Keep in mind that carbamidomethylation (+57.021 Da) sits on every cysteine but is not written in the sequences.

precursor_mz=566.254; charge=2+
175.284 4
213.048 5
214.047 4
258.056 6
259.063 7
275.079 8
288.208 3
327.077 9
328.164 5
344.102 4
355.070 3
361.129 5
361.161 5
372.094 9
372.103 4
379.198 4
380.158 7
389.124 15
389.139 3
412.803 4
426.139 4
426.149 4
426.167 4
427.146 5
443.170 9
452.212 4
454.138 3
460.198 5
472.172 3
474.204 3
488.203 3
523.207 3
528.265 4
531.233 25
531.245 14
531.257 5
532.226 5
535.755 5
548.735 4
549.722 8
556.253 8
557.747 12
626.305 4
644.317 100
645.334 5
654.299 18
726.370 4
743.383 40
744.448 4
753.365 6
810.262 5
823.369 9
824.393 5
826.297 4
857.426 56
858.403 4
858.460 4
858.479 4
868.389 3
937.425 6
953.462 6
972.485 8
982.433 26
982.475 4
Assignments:
y3 +Y[Phospho]IR: 531.233
y4 +L: 644.317
y5 +V: 743.383
y6 +N: 857.426
b2 +CN: 275.079
b3 +N: 389.124
y4-H2O: 626.305
b2-NH3: 258.056
b3-NH3: 372.094
b6-H2O: 826.297
a3: 361.129
prec-NH3(2+): 557.747
Putative peptide: CNNVLY[Phospho]IR, 99%
Mods: phosphorylation on Y6 | Molecular formula: C45H75N14O16PS | Calculated monoisotopic mass: 1130.4944 Da | Matched intensity: 49% | Bond coverage: 4 of 7 | Protein: Small nuclear ribonucleoprotein F (SNRPF, P62306) | Observed mass: 1130.493 Da

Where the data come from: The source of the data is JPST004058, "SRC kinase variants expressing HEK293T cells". The analysed material came from Homo sapiens. Sample conditions: strain: HEK293T; material: cell lysate; extract: TiO2 phosphopeptide enrichment. Digestion was done with trypsin.